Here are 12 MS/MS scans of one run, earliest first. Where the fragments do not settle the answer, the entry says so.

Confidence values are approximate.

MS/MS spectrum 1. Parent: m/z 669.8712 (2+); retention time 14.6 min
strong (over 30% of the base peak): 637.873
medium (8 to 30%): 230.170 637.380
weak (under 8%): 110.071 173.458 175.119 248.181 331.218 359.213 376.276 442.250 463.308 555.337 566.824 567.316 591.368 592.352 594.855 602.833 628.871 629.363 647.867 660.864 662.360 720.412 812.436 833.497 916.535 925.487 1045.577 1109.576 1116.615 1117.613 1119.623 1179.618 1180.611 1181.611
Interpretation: (+229.16)-EM(+15.99)LQQ(+0.98)SK(+229.16) (possible, 45%) or (+229.16)-EM(+15.99)LQ(+0.98)QSK(+229.16) (possible, 45%)
Precursor neutral mass: 1337.728 Da
Peak identities (best match): y1 (376.276), y2 (463.308), y3 (592.352), y4 (720.412), y5 (833.497), b1 (359.213), y6-CH4SO (916.535), b2-CH4SO (442.250), b3-CH4SO (555.337), b5-CH4SO (812.436), a1 (331.218), p-CH4SO++ (637.873), p-H2O++ (660.864), cleaved tag (230.170)

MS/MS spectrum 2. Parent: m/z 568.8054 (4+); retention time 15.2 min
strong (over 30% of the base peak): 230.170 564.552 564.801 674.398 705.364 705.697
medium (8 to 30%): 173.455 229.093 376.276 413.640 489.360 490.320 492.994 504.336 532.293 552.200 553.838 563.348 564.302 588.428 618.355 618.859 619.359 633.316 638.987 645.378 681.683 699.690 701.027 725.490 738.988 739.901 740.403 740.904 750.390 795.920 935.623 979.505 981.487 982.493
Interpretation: (+229.16)-TNSLQNEEK(+229.16)EENK(+229.16) and a sodium ion in place of a proton (+21.982 Da), position not fixed by the fragments (probable, 90%)
From protein: Sperm surface protein Sp17 (SPA17, Q15506)
Precursor neutral mass: 2271.192 Da
Peak identities: y1 (376.276), y2 (490.320), y3 (619.359), y8++ (750.390), b3 (532.293), b4 (645.378), p-H2O++++ (564.302), p-NH3++++ (564.552), cleaved tag (230.170), p-NH3++++ isotope (564.801)

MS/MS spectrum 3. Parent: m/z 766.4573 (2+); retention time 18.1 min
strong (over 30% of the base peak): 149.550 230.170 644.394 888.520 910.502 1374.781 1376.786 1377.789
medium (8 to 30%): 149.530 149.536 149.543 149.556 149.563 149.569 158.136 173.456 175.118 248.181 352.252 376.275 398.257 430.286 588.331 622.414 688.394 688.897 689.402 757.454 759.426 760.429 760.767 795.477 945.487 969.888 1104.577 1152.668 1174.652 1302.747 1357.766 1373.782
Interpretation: (+229.16)-K(+229.16)GEDFVK(+229.16), carrying a sodium ion in place of a proton (+21.982 Da) at an undetermined site (possible, 40%)
Precursor neutral mass: 1530.900 Da
Peak identities: y1 (376.275), y3 (622.414), y4 (759.426), y6 (945.487), b4 (910.502), p-H2O++ (757.454), cleaved tag (230.170)

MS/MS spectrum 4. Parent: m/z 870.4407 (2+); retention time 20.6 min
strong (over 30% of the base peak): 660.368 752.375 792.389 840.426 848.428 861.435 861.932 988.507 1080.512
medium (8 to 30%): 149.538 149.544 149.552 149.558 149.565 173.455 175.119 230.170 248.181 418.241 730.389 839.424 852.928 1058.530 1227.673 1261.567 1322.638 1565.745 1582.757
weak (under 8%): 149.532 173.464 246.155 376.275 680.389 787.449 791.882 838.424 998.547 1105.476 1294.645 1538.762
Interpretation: (+229.16)-AGTGVDNVDLEAATR with a sodium ion in place of a proton (+21.982 Da); the site is not settled (possible, 40%)
Precursor neutral mass: 1738.867 Da
Peak identities: y1 (175.119), y4 (418.241), y6 (660.368), y9 (988.507), b6 (752.375), b9 (1080.512), b11 (1322.638), a11 (1294.645), p-H2O++ (861.435), p-NH3++ (861.932), cleaved tag (230.170)

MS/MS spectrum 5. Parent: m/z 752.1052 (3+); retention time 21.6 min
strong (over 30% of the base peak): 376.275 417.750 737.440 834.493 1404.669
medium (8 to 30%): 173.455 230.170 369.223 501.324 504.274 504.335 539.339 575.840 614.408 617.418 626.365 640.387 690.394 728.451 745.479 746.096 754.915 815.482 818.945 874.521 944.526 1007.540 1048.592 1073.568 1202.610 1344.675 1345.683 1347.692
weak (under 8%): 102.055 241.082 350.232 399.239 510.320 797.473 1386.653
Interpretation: (+229.16)-IK(+229.16)STMMTQEQIQK(+229.16) isolated at M+1 (confident, 99%)
Elemental formula: C89[13C]12H176N21[15N]3O28S2
Theoretical neutral mass: 2252.2841 Da
From protein: Unconventional myosin-VI (MYO6, Q9UM54)
Precursor neutral mass: 2253.294 Da (M+1 peak)
Peak identities: y1 (376.275), y2 (504.335), y3 (617.418), y4 (745.479), y5 (874.521), b5++ (510.320), b6++ (575.840), b7++ (626.365), b8++ (690.394), b9++ (754.915), b10++ (818.945), y4-NH3 (728.451), y9-H2O (1347.692), p-NH3+++ (746.096), immonium E (102.055), cleaved tag (230.170)

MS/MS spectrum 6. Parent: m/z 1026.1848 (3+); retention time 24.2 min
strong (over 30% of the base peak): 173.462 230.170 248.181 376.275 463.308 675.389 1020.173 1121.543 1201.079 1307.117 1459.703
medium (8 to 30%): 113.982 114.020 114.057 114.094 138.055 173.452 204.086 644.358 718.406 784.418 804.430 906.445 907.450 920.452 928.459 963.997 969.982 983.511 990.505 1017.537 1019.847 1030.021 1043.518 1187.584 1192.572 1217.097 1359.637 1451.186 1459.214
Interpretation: (+229.16)-EERPGREEILEC(+57.02)QVMWEPDSK(+229.16) isolated at M+1 (probable, 90%)
Elemental formula: C126[13C]8H213N33[15N]2O43S2
Theoretical neutral mass: 3074.5207 Da
From protein: Acetoacetyl-CoA synthetase (AACS, Q86V21)
Precursor neutral mass: 3075.533 Da (M+1 peak)
Peak identities: y1 (376.275), y2 (463.308), y4 (675.389), y5 (804.430), y6 (990.505), y7 (1121.543), y20+++ (906.445), b3 (644.358), b11++ (784.418), b13++ (928.459), b15++ (1043.518), b17++ (1201.079), b19++ (1307.117), b17-NH3++ (1192.572), p-H2O+++ (1019.847), p-NH3+++ (1020.173), cleaved tag (230.170)

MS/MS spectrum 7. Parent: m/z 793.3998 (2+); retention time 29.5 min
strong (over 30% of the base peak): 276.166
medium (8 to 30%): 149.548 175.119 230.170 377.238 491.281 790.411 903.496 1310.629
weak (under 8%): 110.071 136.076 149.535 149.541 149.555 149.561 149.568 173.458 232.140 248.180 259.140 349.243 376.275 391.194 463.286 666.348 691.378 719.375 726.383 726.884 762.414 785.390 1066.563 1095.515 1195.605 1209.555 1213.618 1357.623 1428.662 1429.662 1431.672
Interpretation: (+229.16)-FNPMAIYEN(+0.98)TR (confident, 99%)
Elemental formula: C68[13C]4H109N16[15N]O21S
Theoretical neutral mass: 1584.7809 Da
From protein: Lysozyme-like protein 4 (LYZL4, Q96KX0)
Precursor neutral mass: 1584.785 Da
Peak identities: y1 (175.119), y2 (276.166), y3 (391.194), y9 (1095.515), y10 (1209.555), b1 (377.238), b2 (491.281), b4 (719.375), b5 (790.411), b6 (903.496), b7 (1066.563), b8 (1195.605), b9 (1310.629), y2-NH3 (259.140), a1 (349.243), a2 (463.286), a4 (691.378), a5 (762.414), immonium Y (136.076), cleaved tag (230.170)

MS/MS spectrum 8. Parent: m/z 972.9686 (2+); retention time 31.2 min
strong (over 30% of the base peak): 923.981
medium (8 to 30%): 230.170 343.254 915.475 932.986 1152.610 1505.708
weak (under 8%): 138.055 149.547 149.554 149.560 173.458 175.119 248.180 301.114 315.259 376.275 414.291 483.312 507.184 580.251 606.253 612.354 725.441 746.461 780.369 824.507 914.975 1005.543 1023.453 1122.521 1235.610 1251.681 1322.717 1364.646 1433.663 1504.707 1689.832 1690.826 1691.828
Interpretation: (+229.16)-IAS(+79.97)ELVNETVSAC(+57.02)SR (confident, 99%)
Elemental formula: C74[13C]4H135N21[15N]O31PS
Theoretical neutral mass: 1943.9226 Da
From protein: A-kinase anchor protein 3 (AKAP3, O75969)
Precursor neutral mass: 1943.923 Da
Peak identities: y1 (175.119), y5 (580.251), y7 (780.369), y9 (1023.453), y10 (1122.521), y11 (1235.610), y12 (1364.646), b1 (343.254), b2 (414.291), y13-H3PO4 (1433.663), y14-H3PO4 (1504.707), b3-H3PO4 (483.312), b4-H3PO4 (612.354), b5-H3PO4 (725.441), b6-H3PO4 (824.507), a1 (315.259), p-H3PO4++ (923.981), cleaved tag (230.170), y14-H3PO4 isotope (1505.708)

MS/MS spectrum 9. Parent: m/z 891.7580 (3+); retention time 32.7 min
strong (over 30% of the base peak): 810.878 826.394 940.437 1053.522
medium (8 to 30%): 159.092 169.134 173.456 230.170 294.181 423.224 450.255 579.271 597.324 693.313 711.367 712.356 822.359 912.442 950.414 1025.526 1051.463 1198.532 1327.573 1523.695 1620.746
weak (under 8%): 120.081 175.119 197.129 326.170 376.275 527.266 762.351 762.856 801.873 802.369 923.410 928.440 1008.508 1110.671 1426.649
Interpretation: (+229.16)-GYFNN(+0.98)NIPPVEFTQENPFC(+57.02)R (probable, 90%) or (+229.16)-GYFN(+0.98)NNIPPVEFTQENPFC(+57.02)R (unlikely, 10%)
Elemental formula: C118[13C]4H174N29[15N]O36S
Theoretical neutral mass: 2672.2532 Da
From protein: Nucleoporin p54 (NUP54, Q7Z3B4)
Precursor neutral mass: 2672.252 Da
Peak identities (best match): y1 (175.119), y4 (579.271), y5 (693.313), y6 (822.359), y7 (950.414), y8 (1051.463), y9 (1198.532), y10 (1327.573), y11 (1426.649), y12 (1523.695), y12++ (762.351), y13 (1620.746), y13++ (810.878), b2 (450.255), b3 (597.324), b4 (711.367), b5 (826.394), b6 (940.437), b7 (1053.522), y13-H2O++ (801.873), y13-NH3++ (802.369), b6-NH3 (923.410), a6 (912.442), a7 (1025.526), int. PV-CO (169.134), int. PV (197.129), int. PPV (294.181), int. PVE (326.170), int. PPVE (423.224), immonium F (120.081), cleaved tag (230.170), y12++ isotope (762.856)

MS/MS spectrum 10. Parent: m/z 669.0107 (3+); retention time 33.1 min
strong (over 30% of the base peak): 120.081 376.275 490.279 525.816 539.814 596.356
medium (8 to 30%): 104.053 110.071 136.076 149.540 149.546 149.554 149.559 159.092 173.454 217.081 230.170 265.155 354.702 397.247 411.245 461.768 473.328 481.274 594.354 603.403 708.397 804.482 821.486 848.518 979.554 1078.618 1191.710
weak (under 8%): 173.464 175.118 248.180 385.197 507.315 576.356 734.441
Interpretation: (+229.16)-NLHNITGVLMTDSDFV (confident, 98%)
Elemental formula: C85[13C]4H142N21[15N]O28S
Theoretical neutral mass: 2004.0189 Da
From protein: A-kinase anchor protein 4 (AKAP4, Q5JQC9)
Precursor neutral mass: 2004.010 Da
Peak identities: y2 (265.155), b3 (594.354), b4 (708.397), b4++ (354.702), b5 (821.486), b5++ (411.245), b6++ (461.768), b7 (979.554), b7++ (490.279), b8 (1078.618), b8++ (539.814), b9 (1191.710), b9++ (596.356), b7-H2O++ (481.274), int. TD (217.081), immonium M (104.053), immonium H (110.071), immonium F (120.081), cleaved tag (230.170)

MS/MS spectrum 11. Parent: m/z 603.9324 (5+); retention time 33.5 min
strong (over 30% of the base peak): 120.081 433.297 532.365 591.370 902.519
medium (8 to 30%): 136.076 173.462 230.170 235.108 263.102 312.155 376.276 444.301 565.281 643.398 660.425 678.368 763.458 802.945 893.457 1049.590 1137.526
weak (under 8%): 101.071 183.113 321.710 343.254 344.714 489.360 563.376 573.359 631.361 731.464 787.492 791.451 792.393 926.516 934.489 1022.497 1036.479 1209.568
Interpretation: (+229.16)-ITFPVDFVTGDK(+229.16)FDEN(+0.98)AQVGK(+229.16) (probable, 85%)
Elemental formula: C130[13C]12H218N27[15N]3O41
Theoretical neutral mass: 3014.6209 Da
From protein: Phosphoglycerate kinase 2 (PGK2, P07205)
Precursor neutral mass: 3014.626 Da
Peak identities: y1 (376.276), y2 (433.297), y3 (532.365), y4 (660.425), y5 (731.464), y13++ (934.489), b1 (343.254), b2 (444.301), b3 (591.370), b5 (787.492), b6 (902.519), b7 (1049.590), y4-NH3 (643.398), b3-H2O (573.359), a3 (563.376), int. DF-CO (235.108), int. DF (263.102), int. PVD (312.155), int. TGDK(+229.16) (631.361), immonium Q (101.071), immonium F (120.081), cleaved tag (230.170)

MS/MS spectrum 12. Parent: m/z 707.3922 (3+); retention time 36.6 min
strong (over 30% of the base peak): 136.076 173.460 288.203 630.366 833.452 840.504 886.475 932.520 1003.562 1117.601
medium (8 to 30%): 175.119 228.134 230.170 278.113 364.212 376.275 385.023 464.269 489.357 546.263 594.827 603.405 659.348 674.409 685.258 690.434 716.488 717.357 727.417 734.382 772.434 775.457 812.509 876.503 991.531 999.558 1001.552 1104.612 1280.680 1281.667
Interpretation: (+229.16)-LTGEPLYNAVVW(+31.99)LDLR (possible, 45%) or (+229.16)-ITGEPLYNAVVW(+31.99)LDLR (possible, 45%)
Precursor neutral mass: 2119.155 Da
Peak identities (best match): y1 (175.119), y2 (288.203), y5 (734.382), y6 (833.452), y7 (932.520), y10 (1280.680), b4 (630.366), b5 (727.417), b6 (840.504), b7 (1003.562), b8 (1117.601), y5-NH3 (717.357), a6 (812.509), int. YN (278.113), immonium Y (136.076), cleaved tag (230.170)

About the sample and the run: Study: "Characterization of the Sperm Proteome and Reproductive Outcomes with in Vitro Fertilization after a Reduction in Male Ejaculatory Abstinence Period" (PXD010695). The sample derives from Homo sapiens. The sample: material: sperm from semen; clinical group: normal. The proteins were cleaved with trypsin. Note that the data were acquired on Orbitrap Fusion with HCD fragmentation.